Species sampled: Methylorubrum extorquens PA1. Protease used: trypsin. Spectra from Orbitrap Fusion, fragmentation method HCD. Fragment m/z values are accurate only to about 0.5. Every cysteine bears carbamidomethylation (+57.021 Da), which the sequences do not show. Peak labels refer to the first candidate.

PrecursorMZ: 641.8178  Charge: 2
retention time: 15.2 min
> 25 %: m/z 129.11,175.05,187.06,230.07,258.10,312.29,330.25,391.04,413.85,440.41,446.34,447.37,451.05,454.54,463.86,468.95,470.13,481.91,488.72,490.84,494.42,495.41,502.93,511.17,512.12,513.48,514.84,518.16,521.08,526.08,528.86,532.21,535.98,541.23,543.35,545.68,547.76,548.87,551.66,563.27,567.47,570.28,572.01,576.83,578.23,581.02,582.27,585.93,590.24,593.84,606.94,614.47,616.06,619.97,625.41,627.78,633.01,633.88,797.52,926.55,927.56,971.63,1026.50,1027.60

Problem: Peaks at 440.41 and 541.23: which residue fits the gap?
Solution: The separation is 100.82, consistent with threonine (T) at residue mass 101.05.

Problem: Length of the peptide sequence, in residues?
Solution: Residue count: 10.

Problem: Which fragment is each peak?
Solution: y1 at 175.05, b2 at 258.10, y3 at 440.41, y7++ at 463.86, y8++ at 513.48, y4 at 541.23, b5 at 614.47, precursor-H2O++ at 633.01, y6 at 797.52, y7 at 926.55, y7 isotope at 927.56

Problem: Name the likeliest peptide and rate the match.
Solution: AWVEQQTHQR [very strong]

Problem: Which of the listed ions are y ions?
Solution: y1, y3, y4, y6, y7 and y8.

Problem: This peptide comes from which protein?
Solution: NrtR DNA-binding winged helix domain-containing protein (TK0001_0845, A0A2N9AJB2), residues 109 to 118; number of other genes with the same peptide: 1.

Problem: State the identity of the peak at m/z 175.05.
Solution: The peak at m/z 175.05 belongs to y1, i.e. the last residue (R), charge 1+.

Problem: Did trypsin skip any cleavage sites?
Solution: Missed cleavages: none.